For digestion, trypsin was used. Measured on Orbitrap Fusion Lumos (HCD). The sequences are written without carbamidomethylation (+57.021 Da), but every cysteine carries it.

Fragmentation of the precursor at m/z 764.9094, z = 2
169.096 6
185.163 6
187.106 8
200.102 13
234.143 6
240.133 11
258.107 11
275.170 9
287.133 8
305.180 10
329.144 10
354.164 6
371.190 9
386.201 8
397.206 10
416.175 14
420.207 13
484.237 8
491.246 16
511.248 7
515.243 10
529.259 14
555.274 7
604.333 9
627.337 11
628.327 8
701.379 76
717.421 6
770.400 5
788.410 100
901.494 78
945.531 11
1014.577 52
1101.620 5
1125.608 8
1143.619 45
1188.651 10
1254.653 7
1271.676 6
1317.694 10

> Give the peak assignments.
169.096 [b2-H2O+] | 187.106 [b2+] | 200.102 [internal-AQ] | 234.143 [y2+] | 240.133 [b3-H2O+] | 258.107 [internal-QE] | 287.133 [internal-SAQ] | 305.180 [y3+] | 329.144 [internal-AQE] | 371.190 [internal-QEL] | 386.201 [b4+] | 397.206 [internal-PLAD] | 416.175 [internal-SAQE] | 420.207 [y4+] | 491.246 [y5+] | 515.243 [b5+] | 555.274 [internal-PLADAS] | 604.333 [y6+] | 627.337 [y12-H2O++] | 628.327 [b6+] | 701.379 [y7+] | 770.400 [y8-H2O+] | 788.410 [y8+] | 901.494 [y9+] | 1014.577 [y10+] | 1125.608 [y11-H2O+] | 1143.619 [y11+] | 1254.653 [y12-NH3+] | 1271.676 [y12+]

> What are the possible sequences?
* VSAQELLSPLADASK	0.99